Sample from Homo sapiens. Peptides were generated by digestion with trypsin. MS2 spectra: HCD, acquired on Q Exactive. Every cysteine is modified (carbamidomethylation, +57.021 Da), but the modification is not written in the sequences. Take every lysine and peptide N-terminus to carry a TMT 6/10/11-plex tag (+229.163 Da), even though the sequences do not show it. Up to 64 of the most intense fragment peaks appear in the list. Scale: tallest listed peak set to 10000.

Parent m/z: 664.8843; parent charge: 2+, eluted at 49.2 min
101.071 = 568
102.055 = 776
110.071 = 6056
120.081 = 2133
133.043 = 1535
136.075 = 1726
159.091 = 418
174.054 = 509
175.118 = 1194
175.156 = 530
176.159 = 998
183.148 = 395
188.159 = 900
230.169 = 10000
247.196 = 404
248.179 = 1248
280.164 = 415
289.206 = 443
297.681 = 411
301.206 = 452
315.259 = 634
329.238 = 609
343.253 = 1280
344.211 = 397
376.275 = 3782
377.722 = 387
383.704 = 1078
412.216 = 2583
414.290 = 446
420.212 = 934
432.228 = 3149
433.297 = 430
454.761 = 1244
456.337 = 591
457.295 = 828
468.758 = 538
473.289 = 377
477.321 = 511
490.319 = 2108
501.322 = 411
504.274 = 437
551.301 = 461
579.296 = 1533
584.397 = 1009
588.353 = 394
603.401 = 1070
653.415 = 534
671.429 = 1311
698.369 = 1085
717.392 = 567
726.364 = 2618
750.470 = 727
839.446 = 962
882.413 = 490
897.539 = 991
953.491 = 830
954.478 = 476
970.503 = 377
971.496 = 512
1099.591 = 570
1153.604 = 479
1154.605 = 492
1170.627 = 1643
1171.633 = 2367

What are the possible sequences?
SDFFINK (confidence 0.99)

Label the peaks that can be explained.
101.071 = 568 n/a
102.055 = 776 n/a
110.071 = 6056 n/a
120.081 = 2133 immonium F
133.043 = 1535 n/a
136.075 = 1726 n/a
159.091 = 418 n/a
174.054 = 509 n/a
175.118 = 1194 n/a
175.156 = 530 n/a
176.159 = 998 n/a
183.148 = 395 n/a
188.159 = 900 n/a
230.169 = 10000 cleaved tag
247.196 = 404 n/a
248.179 = 1248 n/a
280.164 = 415 n/a
289.206 = 443 a1
297.681 = 411 n/a
301.206 = 452 n/a
315.259 = 634 n/a
329.238 = 609 n/a
343.253 = 1280 n/a
344.211 = 397 n/a
376.275 = 3782 y1
377.722 = 387 n/a
383.704 = 1078 n/a
412.216 = 2583 n/a
414.290 = 446 n/a
420.212 = 934 n/a
432.228 = 3149 b2
433.297 = 430 n/a
454.761 = 1244 n/a
456.337 = 591 n/a
457.295 = 828 n/a
468.758 = 538 n/a
473.289 = 377 y2-NH3
477.321 = 511 n/a
490.319 = 2108 y2
501.322 = 411 n/a
504.274 = 437 n/a
551.301 = 461 a3
579.296 = 1533 b3
584.397 = 1009 n/a
588.353 = 394 n/a
603.401 = 1070 y3
653.415 = 534 n/a
671.429 = 1311 n/a
698.369 = 1085 a4
717.392 = 567 n/a
726.364 = 2618 b4
750.470 = 727 y4
839.446 = 962 b5
882.413 = 490 n/a
897.539 = 991 y5
953.491 = 830 b6
954.478 = 476 n/a
970.503 = 377 n/a
971.496 = 512 n/a
1099.591 = 570 n/a
1153.604 = 479 n/a
1154.605 = 492 n/a
1170.627 = 1643 n/a
1171.633 = 2367 n/a

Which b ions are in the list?
b2, b3, b4, b5 and b6.

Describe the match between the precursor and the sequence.
Error -0.1 ppm vs. calculated m/z 664.8844.

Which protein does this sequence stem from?
Probable E3 ubiquitin-protein ligase HERC4 (HERC4, Q5GLZ8), residues 28 to 34.